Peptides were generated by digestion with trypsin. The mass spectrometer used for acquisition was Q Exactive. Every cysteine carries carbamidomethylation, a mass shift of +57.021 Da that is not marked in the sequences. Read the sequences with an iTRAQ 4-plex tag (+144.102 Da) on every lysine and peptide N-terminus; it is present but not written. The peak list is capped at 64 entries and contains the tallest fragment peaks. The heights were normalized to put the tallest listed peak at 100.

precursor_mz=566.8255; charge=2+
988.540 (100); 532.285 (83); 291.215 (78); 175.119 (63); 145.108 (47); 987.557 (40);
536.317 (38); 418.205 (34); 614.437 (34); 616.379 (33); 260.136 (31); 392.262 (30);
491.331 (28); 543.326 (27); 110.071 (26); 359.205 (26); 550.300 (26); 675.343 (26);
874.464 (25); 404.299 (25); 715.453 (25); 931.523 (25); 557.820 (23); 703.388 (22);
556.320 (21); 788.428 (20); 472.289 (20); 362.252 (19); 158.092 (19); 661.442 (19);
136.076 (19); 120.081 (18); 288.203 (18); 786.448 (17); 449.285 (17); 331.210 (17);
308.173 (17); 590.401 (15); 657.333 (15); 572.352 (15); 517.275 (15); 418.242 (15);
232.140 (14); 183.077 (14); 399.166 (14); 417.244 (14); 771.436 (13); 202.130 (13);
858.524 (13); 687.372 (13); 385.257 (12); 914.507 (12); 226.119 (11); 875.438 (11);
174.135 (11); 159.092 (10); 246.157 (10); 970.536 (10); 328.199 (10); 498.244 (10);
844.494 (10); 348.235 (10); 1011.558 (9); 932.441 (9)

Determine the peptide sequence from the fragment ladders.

Taking the precursor at m/z 566.8255 with its charge of 2+, we get a neutral mass of 1131.636 Da.

y series (read from the C-terminus; start 19.018, water plus a proton):
y1 175.119: +156.101 = R
y2 232.140: +57.021 = G
y? 616.379: +384.239 = a stretch of undetermined residues
y? 715.453: +99.074 = V
y? 844.494: +129.041 = E
y? 931.523: +87.029 = S
Final y -> MH+: 201.12 = G with the terminal +144.10

b ions, from the N-terminus, starting at a proton (1.007):
b1 202.130: +201.123 = G with the terminal +144.10
b3 418.205: +216.075 = a gap, perhaps D + T, or E + S
b4 517.275: +99.070 = V
b6 675.343: +158.068 = a gap, perhaps A + S, or G + T
b7 788.428: +113.085 = L/I
Gap from the last b ion to MH+ - H2O: 326.21 = a stretch of undetermined residues

b 788.428 plus y 232.140 differs from the neutral mass plus two protons by 113.08 = L/I

Reading, N- to C-terminus: GSEV{158.068}LLGR (unresolved stretches are given as masses). Any L could be I.

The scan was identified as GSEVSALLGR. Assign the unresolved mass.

- SA: calculated 158.069, observed 158.068
Total: 1131.637 Da calculated, 1131.636 Da from the precursor.

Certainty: 99%
Peak annotations:
m/z 145.108: intact tag
m/z 158.092: y1-NH3
m/z 174.135: a1
m/z 175.119: y1
m/z 202.130: b1
m/z 232.140: y2
m/z 328.199: y3-NH3
m/z 418.205: b3
m/z 517.275: b4
m/z 557.820: precursor-H2O²⁺
m/z 616.379: y6
m/z 657.333: b6-H2O
m/z 675.343: b6
m/z 715.453: y7
m/z 788.428: b7
m/z 844.494: y8
m/z 931.523: y9